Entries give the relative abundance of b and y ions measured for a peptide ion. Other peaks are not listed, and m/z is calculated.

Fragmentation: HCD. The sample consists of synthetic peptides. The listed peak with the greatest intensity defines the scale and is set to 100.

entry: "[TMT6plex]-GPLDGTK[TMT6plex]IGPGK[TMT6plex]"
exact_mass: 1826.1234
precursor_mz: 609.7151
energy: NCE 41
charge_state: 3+
mz: [287.192, 376.276, 384.244, 433.297, 497.328, 529.360, 530.350, 564.345, 579.884, 587.371, 608.395, 612.355, 620.887, 649.398, 665.908, 669.377, 700.456, 726.435, 770.425, 770.977, 1127.682, 1215.782, 1297.788]
intensity: [34, 52, 5, 8, 13, 8, 51, 45, 2, 100, 62, 100, 14, 12, 9, 8, 37, 7, 10, 17, 3, 4, 2]
ion: ["b1", "y1", "b2", "y2", "b3", "y6^2+", "y3", "b7^2+", "y7^2+", "y4", "y8^2+", "b4", "b8^2+", "b9^2+", "y9^2+", "b5", "y5", "b11^2+", "b6", "y11^2+", "b7", "y8", "b9"]

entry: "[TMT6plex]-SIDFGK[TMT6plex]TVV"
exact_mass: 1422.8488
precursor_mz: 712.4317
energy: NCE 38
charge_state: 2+
mz: [317.202, 318.202, 430.286, 545.313, 553.834, 554.334, 604.358, 653.892, 675.460, 692.382, 732.482, 749.403, 879.550, 994.577, 1107.661]
intensity: [46, 3, 23, 100, 27, 12, 36, 36, 9, 14, 19, 10, 41, 13, 8]
ion: ["b1", "y3", "b2", "b3", "b6^2+", "y8^2+", "b7^2+", "b8^2+", "y4", "b4", "y5", "b5", "y6", "y7", "y8"]

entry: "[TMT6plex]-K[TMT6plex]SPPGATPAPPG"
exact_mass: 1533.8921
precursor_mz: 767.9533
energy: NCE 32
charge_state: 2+
mz: [173.092, 270.145, 438.235, 498.816, 539.282, 549.340, 587.428, 597.866, 633.385, 674.460, 681.911, 861.446, 925.587, 996.624, 1097.672, 1265.762]
intensity: [15, 100, 4, 4, 1, 26, 7, 3, 59, 10, 4, 1, 1, 7, 18, 42]
ion: ["y2", "y3", "y5", "b6^2+", "y6", "b7^2+", "b1", "b8^2+", "b9^2+", "b2", "b10^2+", "y10", "b5", "b6", "b7", "b9"]

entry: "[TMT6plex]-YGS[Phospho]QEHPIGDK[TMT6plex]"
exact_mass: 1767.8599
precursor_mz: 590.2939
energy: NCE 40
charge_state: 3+
mz: [331.208, 376.276, 379.734, 393.234, 448.264, 450.255, 491.303, 506.210, 548.324, 661.408, 758.461, 874.355]
intensity: [1, 59, 16, 10, 2, 10, 11, 2, 100, 35, 56, 6]
ion: ["y4^2+", "y1", "y5^2+", "b1", "y6^2+", "b2", "y2", "b6^2+", "y3", "y4", "y5", "b5"]

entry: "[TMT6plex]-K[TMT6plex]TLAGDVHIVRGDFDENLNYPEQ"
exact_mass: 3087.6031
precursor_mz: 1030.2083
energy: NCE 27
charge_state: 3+
mz: [147.076, 276.119, 373.172, 522.826, 536.235, 572.361, 587.428, 640.890, 650.278, 697.432, 746.966, 825.017, 911.041, 984.575, 1022.990, 1042.089, 1044.645, 1106.610, 1143.714, 1163.631, 1220.173, 1277.195, 1358.727, 1471.774]
intensity: [9, 3, 100, 6, 21, 3, 1, 6, 2, 4, 2, 4, 7, 2, 1, 11, 8, 5, 2, 8, 11, 32, 53, 1]
ion: ["y1", "y2", "y3", "b6^2+", "y4", "b7^2+", "b1", "b8^2+", "y5", "b9^2+", "b10^2+", "b11^2+", "b13^2+", "b14^2+", "y17^2+", "b15^2+", "b6", "b16^2+", "b7", "b17^2+", "b18^2+", "b19^2+", "b20^2+", "b22^2+"]

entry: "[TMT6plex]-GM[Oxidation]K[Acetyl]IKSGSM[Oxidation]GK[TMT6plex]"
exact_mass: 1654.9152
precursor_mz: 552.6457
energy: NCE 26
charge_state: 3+
mz: [290.670, 334.186, 376.276, 406.213, 423.259, 433.297, 466.775, 495.286, 538.802, 580.333, 604.333, 612.320, 667.365, 717.417, 724.386, 811.418, 845.512]
intensity: [10, 19, 27, 15, 86, 100, 33, 33, 28, 63, 5, 16, 48, 9, 52, 63, 7]
ion: ["y3^2+", "y4^2+", "y1", "y6^2+", "b5^2+", "y2", "b6^2+", "b7^2+", "b8^2+", "y3", "b3", "b9^2+", "y4", "b4", "y5", "y6", "b5"]

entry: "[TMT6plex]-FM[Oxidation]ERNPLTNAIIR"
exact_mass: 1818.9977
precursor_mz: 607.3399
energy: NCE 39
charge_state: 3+
mz: [175.119, 288.203, 344.211, 377.239, 401.287, 405.212, 449.279, 462.234, 472.324, 524.274, 584.352, 617.826, 648.873, 653.317, 674.848, 687.415, 710.366, 766.908, 897.552, 1011.595]
intensity: [100, 11, 2, 12, 5, 13, 8, 14, 13, 8, 28, 6, 12, 6, 27, 58, 26, 8, 47, 14]
ion: ["y1", "y2", "y6^2+", "b1", "y3", "b4^2+", "y8^2+", "b5^2+", "y4", "b2", "y10^2+", "b8^2+", "y11^2+", "b3", "b9^2+", "y6", "b10^2+", "b11^2+", "y8", "y9"]

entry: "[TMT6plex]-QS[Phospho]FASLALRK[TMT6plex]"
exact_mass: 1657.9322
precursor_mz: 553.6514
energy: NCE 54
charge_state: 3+
mz: [120.081, 323.234, 358.229, 358.753, 376.276, 532.377, 716.498, 987.651]
intensity: [69, 3, 87, 5, 100, 4, 6, 5]
ion: ["imm. F", "y3^2+", "b1", "y4^2+", "y1", "y2", "y4", "y7"]

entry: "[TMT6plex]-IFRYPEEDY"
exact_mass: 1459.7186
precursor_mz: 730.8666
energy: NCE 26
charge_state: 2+
mz: [182.081, 297.108, 343.254, 518.295, 582.816, 640.330, 646.424, 652.246, 809.487, 815.309, 971.411, 1118.479, 1164.625]
intensity: [3, 4, 6, 10, 18, 100, 3, 8, 3, 4, 2, 12, 3]
ion: ["y1", "y2", "b1", "b6^2+", "b7^2+", "b8^2+", "b3", "y5", "b4", "y6", "y7", "y8", "b7"]